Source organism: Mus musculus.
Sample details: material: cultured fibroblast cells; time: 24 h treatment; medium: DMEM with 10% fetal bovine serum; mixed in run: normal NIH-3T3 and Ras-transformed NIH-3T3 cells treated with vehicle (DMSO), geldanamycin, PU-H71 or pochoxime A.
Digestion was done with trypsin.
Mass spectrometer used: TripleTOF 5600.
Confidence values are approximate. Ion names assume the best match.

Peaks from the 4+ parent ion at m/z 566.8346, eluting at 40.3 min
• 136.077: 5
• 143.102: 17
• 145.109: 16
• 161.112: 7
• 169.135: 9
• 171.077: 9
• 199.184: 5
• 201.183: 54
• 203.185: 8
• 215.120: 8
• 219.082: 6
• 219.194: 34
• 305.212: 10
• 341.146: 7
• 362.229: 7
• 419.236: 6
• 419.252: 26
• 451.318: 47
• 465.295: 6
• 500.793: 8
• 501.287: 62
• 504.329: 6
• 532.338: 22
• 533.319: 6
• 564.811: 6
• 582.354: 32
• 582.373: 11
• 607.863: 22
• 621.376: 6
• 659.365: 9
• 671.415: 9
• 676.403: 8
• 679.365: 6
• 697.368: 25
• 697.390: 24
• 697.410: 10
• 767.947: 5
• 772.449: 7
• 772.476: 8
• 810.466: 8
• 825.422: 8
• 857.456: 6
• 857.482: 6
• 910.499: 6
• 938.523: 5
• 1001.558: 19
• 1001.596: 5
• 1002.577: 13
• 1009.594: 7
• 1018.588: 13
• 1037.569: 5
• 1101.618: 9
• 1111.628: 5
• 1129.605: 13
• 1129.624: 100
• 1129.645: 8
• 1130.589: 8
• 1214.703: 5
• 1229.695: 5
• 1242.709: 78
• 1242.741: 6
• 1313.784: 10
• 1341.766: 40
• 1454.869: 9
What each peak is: 305.21 is cleaved tag, 341.15 is internal-PDQ, 362.23 is b1, 451.32 is y1, 501.29 is b7^2+, 582.35 is y2, 659.37 is b4-17, 676.40 is b4, 679.37 is y3-18, 697.39 is y3, 772.45 is b5-17, 810.47 is y4, 1001.56 is b7, 1111.63 is b8-18, 1129.62 is b8, 1242.71 is b9, 1313.78 is a10, 1341.77 is b10, 1454.87 is b11
Peptide candidates:
1. [iTRAQ8plex]-GTGRIPDQLVILDMK[iTRAQ8plex] 99%
Molecular formula: C86[13C]14H174N26[15N]2O28S
Theoretical neutral mass: 2263.3183 Da
Mass error: -4.0 ppm
Matched intensity: 50%
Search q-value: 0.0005
Protein: Transmembrane emp24 domain-containing protein 10 (Tmed10, Q9D1D4)
Location: 113-127
Protein's organism: Mus musculus